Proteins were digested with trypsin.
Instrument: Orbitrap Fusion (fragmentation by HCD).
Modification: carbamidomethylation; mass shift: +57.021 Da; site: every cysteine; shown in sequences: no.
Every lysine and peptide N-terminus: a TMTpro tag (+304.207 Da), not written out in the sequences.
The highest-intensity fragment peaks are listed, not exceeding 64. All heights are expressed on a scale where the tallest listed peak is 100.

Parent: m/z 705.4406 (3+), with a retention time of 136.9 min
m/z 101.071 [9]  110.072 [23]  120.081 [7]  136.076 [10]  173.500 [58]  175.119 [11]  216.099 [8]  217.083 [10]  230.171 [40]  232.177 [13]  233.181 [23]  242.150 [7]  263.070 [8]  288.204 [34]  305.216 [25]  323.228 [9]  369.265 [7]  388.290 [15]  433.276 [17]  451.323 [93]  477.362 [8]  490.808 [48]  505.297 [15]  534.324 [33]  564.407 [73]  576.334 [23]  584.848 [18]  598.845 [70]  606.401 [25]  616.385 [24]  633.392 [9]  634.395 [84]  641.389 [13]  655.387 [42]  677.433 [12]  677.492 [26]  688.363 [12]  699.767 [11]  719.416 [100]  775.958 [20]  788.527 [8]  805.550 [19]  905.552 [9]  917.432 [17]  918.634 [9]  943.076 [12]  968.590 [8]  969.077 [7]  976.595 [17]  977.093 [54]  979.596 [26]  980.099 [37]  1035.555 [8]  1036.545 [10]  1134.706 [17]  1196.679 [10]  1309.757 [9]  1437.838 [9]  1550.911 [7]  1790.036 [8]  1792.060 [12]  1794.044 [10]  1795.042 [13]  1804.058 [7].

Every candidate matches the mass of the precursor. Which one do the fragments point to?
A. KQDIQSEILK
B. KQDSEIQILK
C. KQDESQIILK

KQDSEIQILK, option B.

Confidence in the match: 0.99
Explained peaks: 101.071 imm Q; 217.083 internal SE; 242.150 internal IQ; 305.216 intact tag; 369.265 b1^2+; 451.323 y1; 490.808 b3^2+; 534.324 b4^2+; 564.407 y2; 598.845 b5^2+; 655.387 b6^2+; 677.492 y3; 699.767 parent-NH3^3+; 719.416 b7^2+; 775.958 b8^2+; 788.527 y4-NH3; 805.550 y4; 918.634 y5; 1134.706 y7; 1196.679 b5; 1309.757 b6; 1437.838 b7; 1550.911 b8